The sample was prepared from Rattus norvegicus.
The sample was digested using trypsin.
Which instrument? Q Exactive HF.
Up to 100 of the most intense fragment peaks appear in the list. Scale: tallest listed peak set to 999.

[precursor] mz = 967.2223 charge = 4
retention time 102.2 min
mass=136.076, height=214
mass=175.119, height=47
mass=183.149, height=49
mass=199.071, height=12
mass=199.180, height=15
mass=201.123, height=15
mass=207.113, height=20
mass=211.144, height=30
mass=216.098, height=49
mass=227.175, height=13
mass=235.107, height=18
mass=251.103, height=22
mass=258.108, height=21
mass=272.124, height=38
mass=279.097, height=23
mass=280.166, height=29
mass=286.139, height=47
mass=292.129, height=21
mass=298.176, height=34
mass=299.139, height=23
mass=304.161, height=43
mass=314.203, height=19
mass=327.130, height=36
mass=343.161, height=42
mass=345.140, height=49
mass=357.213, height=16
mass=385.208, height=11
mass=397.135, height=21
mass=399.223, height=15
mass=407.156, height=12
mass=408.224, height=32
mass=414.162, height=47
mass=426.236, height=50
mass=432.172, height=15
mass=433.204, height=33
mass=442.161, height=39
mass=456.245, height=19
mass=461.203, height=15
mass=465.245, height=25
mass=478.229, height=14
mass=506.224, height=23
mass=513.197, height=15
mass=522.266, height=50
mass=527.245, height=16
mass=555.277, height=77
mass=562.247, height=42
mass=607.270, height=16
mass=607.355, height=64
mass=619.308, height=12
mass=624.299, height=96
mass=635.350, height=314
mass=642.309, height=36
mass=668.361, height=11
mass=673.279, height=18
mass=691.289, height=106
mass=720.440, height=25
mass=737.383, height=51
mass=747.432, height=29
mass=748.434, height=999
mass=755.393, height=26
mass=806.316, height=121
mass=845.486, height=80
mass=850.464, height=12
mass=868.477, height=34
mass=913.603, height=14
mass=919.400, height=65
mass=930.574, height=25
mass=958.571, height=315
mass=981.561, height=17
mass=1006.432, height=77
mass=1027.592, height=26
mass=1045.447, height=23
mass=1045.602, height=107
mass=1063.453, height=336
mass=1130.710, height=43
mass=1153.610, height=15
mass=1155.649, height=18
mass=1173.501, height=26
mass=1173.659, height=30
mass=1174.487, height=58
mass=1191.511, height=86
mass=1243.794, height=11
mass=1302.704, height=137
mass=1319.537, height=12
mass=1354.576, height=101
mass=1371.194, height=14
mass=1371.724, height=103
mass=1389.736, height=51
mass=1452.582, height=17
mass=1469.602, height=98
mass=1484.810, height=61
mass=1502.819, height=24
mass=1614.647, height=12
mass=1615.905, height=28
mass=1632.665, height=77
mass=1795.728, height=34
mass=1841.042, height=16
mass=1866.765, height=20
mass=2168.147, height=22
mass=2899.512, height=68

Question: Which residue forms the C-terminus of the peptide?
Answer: Arginine (R).

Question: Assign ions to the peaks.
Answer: 175.119 (y1) | 304.161 (y2) | 433.204 (y3) | 562.247 (y4) | 691.289 (y5) | 806.316 (y6) | 919.400 (y7) | 1006.432 (y8) | 1063.453 (y9) | 1191.511 (y10) | 1354.576 (y11) | 1469.602 (y12) | 1632.665 (y13) | 1795.728 (y14) | 1866.765 (y15) | 465.245 (b1) | 522.266 (b2) | 635.350 (b3) | 748.434 (b4) | 845.486 (b5) | 958.571 (b6) | 1045.602 (b7) | 1173.659 (b8) | 1302.704 (b9) | 1389.736 (b10) | 1502.819 (b11) | 1615.905 (b12) | 673.279 (y5-H2O) | 1045.447 (y9-H2O) | 1173.501 (y10-H2O) | 1174.487 (y10-NH3) | 1452.582 (y12-NH3) | 1614.647 (y13-H2O) | 1027.592 (b7-H2O) | 1155.649 (b8-H2O) | 1371.724 (b10-H2O) | 1484.810 (b11-H2O) | 607.355 (a3) | 720.440 (a4) | 930.574 (a6) | 183.149 (internal LP-CO) | 199.180 (internal IL-CO) | 201.123 (internal IS) | 207.113 (internal AY-CO) | 211.144 (internal LP) | 216.098 (internal SQ) | 227.175 (internal IL) | 235.107 (internal AY) | 251.103 (internal YD-CO) | 258.108 (internal QE) | 272.124 (internal GDV) | 279.097 (internal YD) | 280.166 (internal PIS-H2O) | 286.139 (internal LGD) | 292.129 (internal YQ) | 298.176 (internal PIS) | 327.130 (internal SQE-H2O) | 343.161 (internal GDVA) | 345.140 (internal SQE) | 385.208 (internal LGDV) | 399.223 (internal ILGD) | 407.156 (internal DYQ) | 426.236 (internal PISQ) | 432.172 (internal SQES) | 442.161 (internal YYD) | 513.197 (internal AYYD) | 555.277 (internal PISQE) | 642.309 (internal PISQES) | 136.076 (Imm-Y)

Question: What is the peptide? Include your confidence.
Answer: (+304.21)-C(+57.02)GILPISQESLILGDVAYYDYQGSLDEEEER
Reliability: firm

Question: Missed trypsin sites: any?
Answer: No.